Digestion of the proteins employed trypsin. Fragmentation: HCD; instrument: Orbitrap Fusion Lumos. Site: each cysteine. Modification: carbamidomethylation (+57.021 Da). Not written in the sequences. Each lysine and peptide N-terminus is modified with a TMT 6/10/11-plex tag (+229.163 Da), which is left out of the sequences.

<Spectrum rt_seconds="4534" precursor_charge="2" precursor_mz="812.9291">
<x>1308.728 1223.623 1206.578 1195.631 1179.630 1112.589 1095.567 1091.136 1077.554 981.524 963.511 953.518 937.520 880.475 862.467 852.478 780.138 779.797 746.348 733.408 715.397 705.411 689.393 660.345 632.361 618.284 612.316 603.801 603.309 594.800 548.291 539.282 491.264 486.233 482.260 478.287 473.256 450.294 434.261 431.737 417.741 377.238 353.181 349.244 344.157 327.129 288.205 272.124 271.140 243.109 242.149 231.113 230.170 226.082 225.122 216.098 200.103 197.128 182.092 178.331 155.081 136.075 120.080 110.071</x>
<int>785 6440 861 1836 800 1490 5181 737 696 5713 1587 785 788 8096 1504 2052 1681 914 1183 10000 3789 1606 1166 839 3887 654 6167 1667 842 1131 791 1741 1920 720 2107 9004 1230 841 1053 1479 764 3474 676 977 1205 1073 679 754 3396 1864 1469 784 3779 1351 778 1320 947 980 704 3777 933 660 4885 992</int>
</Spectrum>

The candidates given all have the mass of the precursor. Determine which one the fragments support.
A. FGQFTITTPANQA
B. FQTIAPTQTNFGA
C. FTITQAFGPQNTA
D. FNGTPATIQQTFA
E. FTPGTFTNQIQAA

Answer: E
Matched b and y ions by option: 2 for A, 1 for B, 2 for C, 2 for D and 8 for E.

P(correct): 99%
Fragment matches:
  120.080 imm. F
  155.081 int PG
  200.103 int QA
  216.098 int TN
  230.170 cleaved tag
  242.149 int QI
  243.109 int NQ
  271.140 y3-H2O
  272.124 y3-NH3
  344.157 int TNQ
  349.244 a1
  377.238 b1
  450.294 a2
  478.287 b2
  618.284 int PGTFTN
  632.361 b4
  705.411 a5
  715.397 b5-H2O
  733.408 b5
  852.478 a6
  862.467 b6-H2O
  880.475 b6
  963.511 b7-H2O
  981.524 b7
  1077.554 b8-H2O
  1095.567 b8
  1195.631 a9
  1223.623 b9